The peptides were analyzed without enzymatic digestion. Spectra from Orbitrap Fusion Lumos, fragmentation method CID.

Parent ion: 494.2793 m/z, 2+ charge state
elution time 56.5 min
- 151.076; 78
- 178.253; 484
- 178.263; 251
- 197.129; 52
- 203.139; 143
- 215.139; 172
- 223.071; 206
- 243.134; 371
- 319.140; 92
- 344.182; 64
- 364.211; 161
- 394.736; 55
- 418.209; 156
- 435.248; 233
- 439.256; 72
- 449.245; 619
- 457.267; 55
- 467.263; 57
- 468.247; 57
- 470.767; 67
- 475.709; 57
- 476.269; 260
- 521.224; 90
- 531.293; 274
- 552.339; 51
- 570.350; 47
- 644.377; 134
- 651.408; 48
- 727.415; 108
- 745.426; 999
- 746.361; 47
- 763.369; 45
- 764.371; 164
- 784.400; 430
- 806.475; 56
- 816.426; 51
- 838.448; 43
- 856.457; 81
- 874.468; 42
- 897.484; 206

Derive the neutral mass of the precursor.
The expression (m/z − 1.00728) × 2 evaluates to 986.544 Da.

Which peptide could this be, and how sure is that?
IETLIVHY
Assignment confidence: 99%
Alternative assignments: none found

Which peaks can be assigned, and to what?
y6: 745.426
b2: 243.134
y4: 531.293
a2: 215.139
y6-H2O++: 364.211
y3: 418.209
y5: 644.377
y6-H2O: 727.415
y2: 319.140
y7-H2O: 856.457
b4-H2O: 439.256
b3: 344.182
b7: 806.475
b7-H2O++: 394.736
b4: 457.267
b5-H2O: 552.339
b6-H2O: 651.408
b5: 570.350
y7: 874.468